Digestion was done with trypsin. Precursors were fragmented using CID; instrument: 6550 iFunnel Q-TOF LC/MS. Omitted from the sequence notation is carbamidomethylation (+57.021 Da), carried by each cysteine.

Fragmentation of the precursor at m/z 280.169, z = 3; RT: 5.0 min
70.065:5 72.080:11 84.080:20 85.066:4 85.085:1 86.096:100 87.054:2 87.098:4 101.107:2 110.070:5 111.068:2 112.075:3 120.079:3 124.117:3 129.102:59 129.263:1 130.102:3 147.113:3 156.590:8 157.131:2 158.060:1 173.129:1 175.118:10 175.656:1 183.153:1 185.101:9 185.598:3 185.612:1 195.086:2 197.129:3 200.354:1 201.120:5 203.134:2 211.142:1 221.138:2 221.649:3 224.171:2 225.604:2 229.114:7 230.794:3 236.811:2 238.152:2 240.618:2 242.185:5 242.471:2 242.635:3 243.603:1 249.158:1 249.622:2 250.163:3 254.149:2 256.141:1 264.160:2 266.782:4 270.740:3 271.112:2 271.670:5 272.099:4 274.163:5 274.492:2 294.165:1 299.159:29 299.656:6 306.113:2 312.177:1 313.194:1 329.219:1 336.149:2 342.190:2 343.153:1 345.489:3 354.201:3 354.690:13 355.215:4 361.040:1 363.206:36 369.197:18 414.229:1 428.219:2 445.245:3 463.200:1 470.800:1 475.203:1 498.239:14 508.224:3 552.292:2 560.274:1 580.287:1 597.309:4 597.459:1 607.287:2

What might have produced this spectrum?
LKVEGHR
Probability: 99%

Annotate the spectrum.
* 72.080 = imm. V
* 84.080 = imm. K-NH3
* 85.085 = imm. K-NH3 iso1
* 86.096 = imm. L/I
* 101.107 = imm. K
* 110.070 = imm. H
* 156.590 = y2++
* 175.118 = y1
* 185.101 = y3++
* 195.086 = internal GH
* 224.171 = b2-H2O
* 240.618 = y4-H2O++
* 242.185 = b2
* 242.471 = y6+++
* 249.622 = y4++
* 264.160 = b5++
* 274.163 = precursor-H2O+++
* 274.492 = precursor-NH3+++
* 294.165 = y2-H2O
* 299.159 = y5++
* 312.177 = y2
* 354.201 = y6-H2O++
* 354.690 = y6-NH3++
* 363.206 = y6++
* 369.197 = y3
* 498.239 = y4
* 580.287 = y5-NH3
* 597.309 = y5